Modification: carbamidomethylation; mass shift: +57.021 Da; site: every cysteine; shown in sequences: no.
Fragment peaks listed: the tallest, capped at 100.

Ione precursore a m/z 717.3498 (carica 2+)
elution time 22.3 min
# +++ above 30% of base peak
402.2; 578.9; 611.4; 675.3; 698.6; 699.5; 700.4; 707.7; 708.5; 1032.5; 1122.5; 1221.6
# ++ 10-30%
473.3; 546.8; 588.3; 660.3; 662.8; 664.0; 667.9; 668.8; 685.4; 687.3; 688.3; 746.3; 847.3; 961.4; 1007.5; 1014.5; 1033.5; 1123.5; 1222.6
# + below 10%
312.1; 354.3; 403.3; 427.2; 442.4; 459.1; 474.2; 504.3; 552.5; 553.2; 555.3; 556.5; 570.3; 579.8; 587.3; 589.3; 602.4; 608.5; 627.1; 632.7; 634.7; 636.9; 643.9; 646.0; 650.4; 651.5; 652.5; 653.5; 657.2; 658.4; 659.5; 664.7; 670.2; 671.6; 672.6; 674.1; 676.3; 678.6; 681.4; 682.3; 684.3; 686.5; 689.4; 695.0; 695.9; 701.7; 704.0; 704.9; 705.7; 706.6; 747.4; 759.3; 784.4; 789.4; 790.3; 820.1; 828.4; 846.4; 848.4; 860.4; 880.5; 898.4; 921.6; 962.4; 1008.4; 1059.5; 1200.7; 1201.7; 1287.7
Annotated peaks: y4 at 402.2, y5 at 473.3, y6 at 588.3, y7 at 675.3, y8 at 746.3, y9 at 847.3, y10 at 1007.5, y11 at 1122.5, y12 at 1221.6, y12^2 at 611.4, y13^2 at 667.9, b3 at 312.1, b4 at 427.2, b5 at 587.3, b6 at 688.3, b7 at 759.3, b8 at 846.4, b9 at 961.4, b10 at 1032.5, b13 at 1287.7, y7-H2O at 657.2, b8-H2O at 828.4, b10-H2O at 1014.5, a6 at 660.3, y6-H2O or b5-NH3 at 570.3, p-H2O^2 at 708.5, y4+i at 403.3, y5+i at 474.2, y6+i at 589.3, y7+i at 676.3, b6+i at 689.4, y8+i at 747.4, y9+i at 848.4, b9+i at 962.4, y10+i at 1008.4, b10+i at 1033.5, y11+i at 1123.5, y12+i at 1222.6
First choice: VIVDCTASDAPASK
Probability correct: 0.99
Mods: only the fixed ones
Elemental formula: C59H100N16O23S
Calculated mass: 1432.6868 Da
Precursor mass error: -1.2 ppm
Matched intensity: 47%
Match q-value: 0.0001
From protein: ACT domain-containing protein (CHLRE_18g749447v5, A0A2K3CNJ5)
Residues: 651-664
Species: Chlamydomonas reinhardtii
Neutral mass: 1432.685 Da

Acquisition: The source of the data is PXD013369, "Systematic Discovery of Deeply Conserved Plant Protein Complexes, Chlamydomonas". Organism: Chlamydomonas reinhardtii. Sample conditions: run type: fraction series; material: whole cells; fraction: 50. The peptides come from proteins digested with trypsin. Frag. method: CID. The fragment scans are low resolution (about ±0.5 m/z).